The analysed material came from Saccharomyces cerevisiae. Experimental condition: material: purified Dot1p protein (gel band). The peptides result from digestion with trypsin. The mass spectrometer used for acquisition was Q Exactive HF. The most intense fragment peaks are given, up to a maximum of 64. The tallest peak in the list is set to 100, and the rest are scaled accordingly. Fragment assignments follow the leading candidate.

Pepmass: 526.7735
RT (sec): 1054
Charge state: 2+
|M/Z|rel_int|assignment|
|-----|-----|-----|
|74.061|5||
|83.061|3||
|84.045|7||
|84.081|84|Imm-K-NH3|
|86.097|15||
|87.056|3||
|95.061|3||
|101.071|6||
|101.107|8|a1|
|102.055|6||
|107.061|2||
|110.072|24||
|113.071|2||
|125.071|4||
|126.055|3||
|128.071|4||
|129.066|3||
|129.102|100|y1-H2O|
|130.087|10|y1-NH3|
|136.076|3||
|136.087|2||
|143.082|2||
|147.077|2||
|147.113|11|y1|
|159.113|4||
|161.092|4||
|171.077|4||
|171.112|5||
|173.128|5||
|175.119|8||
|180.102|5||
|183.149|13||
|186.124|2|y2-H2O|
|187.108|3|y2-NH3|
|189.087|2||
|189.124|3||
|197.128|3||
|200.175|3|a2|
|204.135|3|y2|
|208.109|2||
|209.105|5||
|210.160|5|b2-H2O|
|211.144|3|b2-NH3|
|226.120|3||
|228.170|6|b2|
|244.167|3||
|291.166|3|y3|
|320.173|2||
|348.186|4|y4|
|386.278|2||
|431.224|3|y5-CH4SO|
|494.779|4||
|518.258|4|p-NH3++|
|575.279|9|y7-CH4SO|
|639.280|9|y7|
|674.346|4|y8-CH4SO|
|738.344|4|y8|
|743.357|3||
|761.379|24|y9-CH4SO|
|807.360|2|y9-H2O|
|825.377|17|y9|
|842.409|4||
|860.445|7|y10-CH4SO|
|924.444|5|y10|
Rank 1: KVSVGSM(+15.99)GSGK 0.99
Modified residues: oxidation on M7 | Molecular formula: C42H77N13O16S | Precursor mass error: -0.7 ppm | From protein: Protein HBT1 (HBT1, Q07653) | Location: 954-964 | Precursor neutral mass: 1051.532 Da | Residues whose order the peaks leave open: G5-M7